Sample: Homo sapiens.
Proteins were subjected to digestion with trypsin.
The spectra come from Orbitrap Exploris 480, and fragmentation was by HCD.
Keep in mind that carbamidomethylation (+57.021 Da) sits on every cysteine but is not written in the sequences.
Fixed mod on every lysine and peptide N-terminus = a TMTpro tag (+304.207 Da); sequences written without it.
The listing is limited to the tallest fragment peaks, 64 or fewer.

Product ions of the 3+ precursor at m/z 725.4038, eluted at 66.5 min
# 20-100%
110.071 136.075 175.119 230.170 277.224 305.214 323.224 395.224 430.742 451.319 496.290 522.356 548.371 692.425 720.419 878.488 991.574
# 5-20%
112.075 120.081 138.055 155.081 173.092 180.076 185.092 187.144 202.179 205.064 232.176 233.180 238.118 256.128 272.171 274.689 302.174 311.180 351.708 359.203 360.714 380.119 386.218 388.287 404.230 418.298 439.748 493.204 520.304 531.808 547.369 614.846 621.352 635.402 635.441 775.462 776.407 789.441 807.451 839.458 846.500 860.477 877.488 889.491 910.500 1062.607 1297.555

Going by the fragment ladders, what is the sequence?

The precursor is at m/z 725.4038, its charge is 3+, and its neutral mass is 2173.190 Da.

With water plus a proton (19.018) as the starting point, the y ladder from the C-terminus reads:
y1 451.319: +432.301 = K(+304.21)
y2 548.371: +97.052 = P
y3 635.402: +87.031 = S
y4 692.425: +57.023 = G
y5 839.458: +147.033 = M(+15.99)
y6 910.500: +71.042 = A
MH+ exceeds the last y ion by 1263.70, corresponding to a stretch of undetermined residues

In the b series, reading runs from the N-terminus and begins at a proton (1.007):
b2 520.304: +519.297 = possibly N + T, or Q + S, after taking off the terminal +304.21
b3 621.352: +101.048 = T
b4 720.419: +99.067 = V
b5 807.451: +87.032 = S
b6 878.488: +71.037 = A
b7 991.574: +113.086 = L/I
b8 1062.607: +71.033 = A

b 1062.607 plus y 910.500 differs from the neutral mass plus two protons by 202.10 = possibly A + M, or T + T

These singly charged ions give only part of the sequence: [gap 519.297]TVSALA[gap 202.10]AM[+15.9949]GSPK. I and L are not distinguished.

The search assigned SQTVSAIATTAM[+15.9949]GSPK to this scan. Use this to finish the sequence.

519.297: [+304.2071]-SQ, 519.298 by calculation
202.10: TT, 202.095 by calculation
Calculated mass 2173.191 Da; observed 2173.190 Da.

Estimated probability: 99%
Fragment ions: 274.689: y2++, 305.214: tag ion, 451.319: y1+, 520.304: b2+, 548.371: y2+, 621.352: b3+, 635.402: y3+, 692.425: y4+, 720.419: b4+, 775.462: y5-CH4SO+, 789.441: b5-H2O+, 807.451: b5+, 839.458: y5+, 846.500: y6-CH4SO+, 860.477: b6-H2O+, 878.488: b6+, 910.500: y6+, 991.574: b7+, 1062.607: b8+